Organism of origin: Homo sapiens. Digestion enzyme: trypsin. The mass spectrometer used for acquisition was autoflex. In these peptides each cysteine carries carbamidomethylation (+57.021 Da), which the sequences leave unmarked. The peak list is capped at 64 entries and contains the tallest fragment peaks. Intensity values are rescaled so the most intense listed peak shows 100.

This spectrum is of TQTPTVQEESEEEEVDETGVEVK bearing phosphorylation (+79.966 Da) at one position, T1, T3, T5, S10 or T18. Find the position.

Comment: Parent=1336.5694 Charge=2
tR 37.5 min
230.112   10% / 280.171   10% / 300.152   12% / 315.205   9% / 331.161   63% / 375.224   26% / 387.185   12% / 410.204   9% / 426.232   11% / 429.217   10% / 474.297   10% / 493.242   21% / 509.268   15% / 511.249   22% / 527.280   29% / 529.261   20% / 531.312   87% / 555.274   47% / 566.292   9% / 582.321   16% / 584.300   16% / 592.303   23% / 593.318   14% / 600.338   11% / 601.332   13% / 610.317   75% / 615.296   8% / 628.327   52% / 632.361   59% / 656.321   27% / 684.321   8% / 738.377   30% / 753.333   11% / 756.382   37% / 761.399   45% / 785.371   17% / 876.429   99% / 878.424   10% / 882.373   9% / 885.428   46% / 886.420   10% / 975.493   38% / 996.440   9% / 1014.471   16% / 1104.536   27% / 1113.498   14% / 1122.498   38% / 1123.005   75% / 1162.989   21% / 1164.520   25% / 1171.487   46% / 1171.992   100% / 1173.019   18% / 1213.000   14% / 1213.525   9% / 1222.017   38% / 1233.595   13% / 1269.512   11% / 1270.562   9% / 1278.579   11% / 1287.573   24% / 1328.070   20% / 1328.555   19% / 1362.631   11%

The modified site is S10, giving TQTPTVQEES[Phospho]EEEEVDETGVEVK. It is S10, and not T5, that fits b(6) at 628.327, b(7) at 756.382 and b(8) at 885.428. Fits S10, not T3: b(3) at 331.161, b(6) at 628.327 and b(8) at 885.428. Agreement with y(6) at 632.361, y(7) at 761.399 and y(8) at 876.429 is found for S10 but not for T18.

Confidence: 0.99
Fragment ions:
230.112 b(2)
300.152 int(TPT)
331.161 b(3)
375.224 y(3)
387.185 int(ETGV)
410.204 b(4)-H2O
426.232 int(PTVQ)
474.297 y(4)
511.249 b(5)-H2O
529.261 b(5)
531.312 y(5)
555.274 int(PTVQE)
600.338 a(6)
610.317 b(6)-H2O
628.327 b(6)
632.361 y(6)
684.321 int(PTVQEE)
738.377 b(7)-H2O
756.382 b(7)
761.399 y(7)
876.429 y(8)
885.428 b(8)
975.493 y(9)
1014.471 b(9)
1104.536 y(10)
1122.498 y(20)-H3PO4 2+
1123.005 y(20)-H3PO4 2+ iso1
1162.989 y(20)-NH3 2+
1171.487 y(20) 2+
1171.992 y(20) 2+ iso1
1173.019 y(21)-H3PO4 2+
1213.000 y(21)-H2O 2+
1222.017 y(21) 2+
1233.595 y(11)
1287.573 p-H3PO4 2+
1328.070 p-NH3 2+
1362.631 y(12)